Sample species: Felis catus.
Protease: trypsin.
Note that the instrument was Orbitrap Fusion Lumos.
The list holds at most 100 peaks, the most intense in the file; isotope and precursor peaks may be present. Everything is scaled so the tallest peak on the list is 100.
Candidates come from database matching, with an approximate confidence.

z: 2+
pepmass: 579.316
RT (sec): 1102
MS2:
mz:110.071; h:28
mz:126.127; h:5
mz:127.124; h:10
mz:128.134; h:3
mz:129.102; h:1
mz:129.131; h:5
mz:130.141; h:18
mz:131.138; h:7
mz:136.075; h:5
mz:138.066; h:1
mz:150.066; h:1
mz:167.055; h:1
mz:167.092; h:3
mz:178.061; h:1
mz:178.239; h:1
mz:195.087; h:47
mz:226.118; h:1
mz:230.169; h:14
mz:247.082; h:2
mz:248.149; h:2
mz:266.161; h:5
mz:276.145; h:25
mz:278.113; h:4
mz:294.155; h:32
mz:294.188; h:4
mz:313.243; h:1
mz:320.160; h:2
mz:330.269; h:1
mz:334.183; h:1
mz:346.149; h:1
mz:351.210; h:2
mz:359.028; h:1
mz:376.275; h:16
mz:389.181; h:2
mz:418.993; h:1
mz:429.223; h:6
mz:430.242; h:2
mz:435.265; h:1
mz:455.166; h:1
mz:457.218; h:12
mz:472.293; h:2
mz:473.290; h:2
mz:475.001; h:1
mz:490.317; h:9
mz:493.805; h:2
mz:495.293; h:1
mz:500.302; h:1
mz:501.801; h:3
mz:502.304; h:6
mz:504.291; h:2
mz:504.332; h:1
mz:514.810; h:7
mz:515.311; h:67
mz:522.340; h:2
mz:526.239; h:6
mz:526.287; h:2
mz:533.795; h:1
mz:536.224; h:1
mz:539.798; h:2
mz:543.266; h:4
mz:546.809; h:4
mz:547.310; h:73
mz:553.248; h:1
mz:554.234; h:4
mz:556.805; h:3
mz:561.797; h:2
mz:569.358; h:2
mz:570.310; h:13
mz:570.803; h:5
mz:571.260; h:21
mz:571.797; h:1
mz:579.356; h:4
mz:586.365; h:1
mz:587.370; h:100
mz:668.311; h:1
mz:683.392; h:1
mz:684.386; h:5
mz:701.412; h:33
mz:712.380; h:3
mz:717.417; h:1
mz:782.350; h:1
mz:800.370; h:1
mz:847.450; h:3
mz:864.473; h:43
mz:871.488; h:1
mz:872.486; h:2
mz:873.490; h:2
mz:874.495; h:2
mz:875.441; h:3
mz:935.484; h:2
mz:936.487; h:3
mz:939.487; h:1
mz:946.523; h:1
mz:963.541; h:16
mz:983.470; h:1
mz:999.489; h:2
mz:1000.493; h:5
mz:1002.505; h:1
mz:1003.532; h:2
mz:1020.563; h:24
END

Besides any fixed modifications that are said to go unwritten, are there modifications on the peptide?
Yes. To report: a TMT 6/10/11-plex tag on K8.

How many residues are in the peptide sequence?
Number of residues: 8.

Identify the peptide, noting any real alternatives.
HGVYNPNK[TMT6plex] - firm

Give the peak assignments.
110.071 Imm-H; 126.127 tag reporter; 127.124 tag reporter; 128.134 tag reporter; 129.131 tag reporter; 130.141 tag reporter; 131.138 tag reporter; 136.075 Imm-Y; 167.092 a2; 195.087 b2; 230.169 tag ion; 266.161 a3; 276.145 b3-H2O; 278.113 internal YN; 294.155 b3; 320.160 internal GVY; 351.210 y4 2+; 376.275 y1; 429.223 a4; 457.218 b4; 473.290 y2-NH3; 490.317 y2; 543.266 a5; 553.248 b5-H2O; 554.234 b5-NH3; 569.358 y3-H2O; 570.310 parent-H2O 2+; 570.803 parent-NH3 2+; 571.260 b5; 587.370 y3; 668.311 b6; 684.386 y4-NH3; 701.412 y4; 782.350 b7; 847.450 y5-NH3; 864.473 y5; 946.523 y6-NH3; 963.541 y6; 1003.532 y7-NH3; 1020.563 y7

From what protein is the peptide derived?
Malate dehydrogenase, mitochondrial (MDH2, K0J107), residues 158 to 165.